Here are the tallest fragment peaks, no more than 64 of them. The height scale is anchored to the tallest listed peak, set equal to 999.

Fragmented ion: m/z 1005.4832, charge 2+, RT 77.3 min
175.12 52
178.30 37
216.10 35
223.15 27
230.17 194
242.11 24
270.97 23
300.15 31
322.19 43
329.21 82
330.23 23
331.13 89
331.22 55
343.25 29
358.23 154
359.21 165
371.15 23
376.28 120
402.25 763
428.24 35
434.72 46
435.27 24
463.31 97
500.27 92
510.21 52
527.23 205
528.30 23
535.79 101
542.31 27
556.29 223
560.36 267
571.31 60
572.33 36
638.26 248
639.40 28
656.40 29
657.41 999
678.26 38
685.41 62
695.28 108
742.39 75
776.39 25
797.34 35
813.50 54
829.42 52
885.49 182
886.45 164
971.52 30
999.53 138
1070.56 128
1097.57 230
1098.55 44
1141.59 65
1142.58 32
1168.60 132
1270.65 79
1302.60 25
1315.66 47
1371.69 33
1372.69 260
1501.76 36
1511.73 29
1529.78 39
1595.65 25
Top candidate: (tmt)-EC(triox)QGFAPDAELHIFR
Estimated confidence: 0.90
Lower-ranked matches: -
Chemical formula: C85[13C]4H133N22[15N]O28S
Theoretical neutral mass: 2008.9516 Da
Precursor error: +0.1 ppm
Matched intensity: 29%
Backbone bonds with an ion: 12 of 14
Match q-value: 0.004
Neutral mass: 2008.952 Da
Peaks accounted for: 175.12 y1, 322.19 y2, 435.27 y3, 572.33 y4, 685.41 y5, 885.49 y7, 1097.57 y9, 1168.60 y10, 1315.66 y11, 1372.69 y12, 359.21 b1, 510.21 b2, 638.26 b3, 695.28 b4, 678.26 b4-NH3, 331.22 a1, 230.17 intact tag

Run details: Organisms in this study: Homo sapiens and Mus musculus. enzyme=trypsin. Which fragmentation method? HCD.